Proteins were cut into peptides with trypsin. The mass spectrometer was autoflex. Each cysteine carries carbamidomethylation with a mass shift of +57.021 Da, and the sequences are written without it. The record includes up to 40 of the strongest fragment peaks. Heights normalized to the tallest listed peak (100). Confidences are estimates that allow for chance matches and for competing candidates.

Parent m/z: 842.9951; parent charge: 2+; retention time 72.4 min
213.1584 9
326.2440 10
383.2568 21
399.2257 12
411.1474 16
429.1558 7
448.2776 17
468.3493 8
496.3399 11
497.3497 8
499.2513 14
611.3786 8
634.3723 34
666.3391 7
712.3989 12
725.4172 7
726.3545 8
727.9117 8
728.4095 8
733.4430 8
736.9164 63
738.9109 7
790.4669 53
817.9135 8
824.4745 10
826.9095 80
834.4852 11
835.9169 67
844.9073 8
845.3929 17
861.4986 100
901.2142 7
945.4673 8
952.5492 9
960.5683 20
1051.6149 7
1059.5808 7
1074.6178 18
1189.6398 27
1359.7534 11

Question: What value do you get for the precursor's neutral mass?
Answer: 1683.976 Da, obtained as 2 × (m/z − 1.00728).

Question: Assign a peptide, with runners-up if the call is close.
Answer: IVIGLDNVAGVSVTSLK
Match probability: 0.99

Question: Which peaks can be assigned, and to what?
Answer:
  213.16 b2
  326.24 b3
  399.23 int IGLD
  448.28 y4
  496.34 b5
  611.38 b6
  634.37 y6
  725.42 b7
  727.91 y15-H2O^2+
  728.41 y15-NH3^2+
  733.44 y7
  736.92 y15^2+
  790.47 y8
  824.47 b8
  834.49 p-NH3^2+
  861.50 y9
  952.55 b10
  960.57 y10
  1051.61 b11
  1074.62 y11
  1189.64 y12
  1359.75 y14